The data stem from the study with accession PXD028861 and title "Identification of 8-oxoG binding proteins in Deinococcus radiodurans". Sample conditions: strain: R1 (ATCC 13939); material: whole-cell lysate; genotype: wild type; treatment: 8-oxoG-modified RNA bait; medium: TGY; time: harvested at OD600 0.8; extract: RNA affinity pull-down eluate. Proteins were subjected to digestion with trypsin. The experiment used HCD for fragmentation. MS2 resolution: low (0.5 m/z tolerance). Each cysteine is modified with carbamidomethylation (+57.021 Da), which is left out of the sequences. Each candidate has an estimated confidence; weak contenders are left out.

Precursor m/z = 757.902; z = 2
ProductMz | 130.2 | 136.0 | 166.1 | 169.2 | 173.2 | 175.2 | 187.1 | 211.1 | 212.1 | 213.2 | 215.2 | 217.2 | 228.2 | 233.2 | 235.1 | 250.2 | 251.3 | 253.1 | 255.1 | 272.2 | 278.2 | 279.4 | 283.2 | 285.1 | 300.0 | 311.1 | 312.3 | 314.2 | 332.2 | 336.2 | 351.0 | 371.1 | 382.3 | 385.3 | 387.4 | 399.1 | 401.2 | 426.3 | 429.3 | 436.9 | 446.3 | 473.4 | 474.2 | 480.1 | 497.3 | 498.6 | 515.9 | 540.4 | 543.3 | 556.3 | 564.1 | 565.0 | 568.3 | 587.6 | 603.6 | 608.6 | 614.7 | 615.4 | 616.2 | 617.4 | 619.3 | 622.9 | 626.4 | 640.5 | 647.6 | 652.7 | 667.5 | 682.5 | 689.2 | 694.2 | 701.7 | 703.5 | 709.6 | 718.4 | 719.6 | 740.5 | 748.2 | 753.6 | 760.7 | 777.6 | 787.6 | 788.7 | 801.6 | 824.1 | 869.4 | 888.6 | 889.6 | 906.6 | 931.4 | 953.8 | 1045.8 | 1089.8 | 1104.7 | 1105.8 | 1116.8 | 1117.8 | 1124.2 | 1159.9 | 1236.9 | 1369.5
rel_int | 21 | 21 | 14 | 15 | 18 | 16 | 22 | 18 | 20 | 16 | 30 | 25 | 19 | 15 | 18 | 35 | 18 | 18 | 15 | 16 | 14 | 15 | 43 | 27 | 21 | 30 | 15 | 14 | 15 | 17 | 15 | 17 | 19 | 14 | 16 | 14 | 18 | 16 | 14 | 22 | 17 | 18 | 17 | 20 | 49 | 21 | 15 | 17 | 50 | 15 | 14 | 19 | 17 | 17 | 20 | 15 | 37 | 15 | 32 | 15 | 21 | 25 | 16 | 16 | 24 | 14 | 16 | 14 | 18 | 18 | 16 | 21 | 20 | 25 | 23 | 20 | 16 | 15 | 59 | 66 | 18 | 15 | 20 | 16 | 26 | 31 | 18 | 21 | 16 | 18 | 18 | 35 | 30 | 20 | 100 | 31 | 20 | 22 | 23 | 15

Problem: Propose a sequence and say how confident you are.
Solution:
- VGQNPLEYAPLSAR (prob. 99%)

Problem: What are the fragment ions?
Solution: imm. Y (136.0); y1+ (175.2); b3+ (285.1); b4-NH3+ (382.3); y4+ (446.3); y5+ (543.3); y6+ (614.7); y11++ (616.2); y7+ (777.6); y8+ (906.6); y10+ (1116.8); y10+ iso1 (1117.8)

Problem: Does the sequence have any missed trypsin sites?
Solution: None were missed.

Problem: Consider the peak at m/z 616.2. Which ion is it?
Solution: The annotation at m/z 616.2 is y11++, which stands for the last 11 residues (NPLEYAPLSAR), charge 2+.

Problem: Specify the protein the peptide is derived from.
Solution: Transcription regulator TrmB N-terminal domain-containing protein (DR_0005, Q9RYE4), residues 61 to 74.

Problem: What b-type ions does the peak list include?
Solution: b3.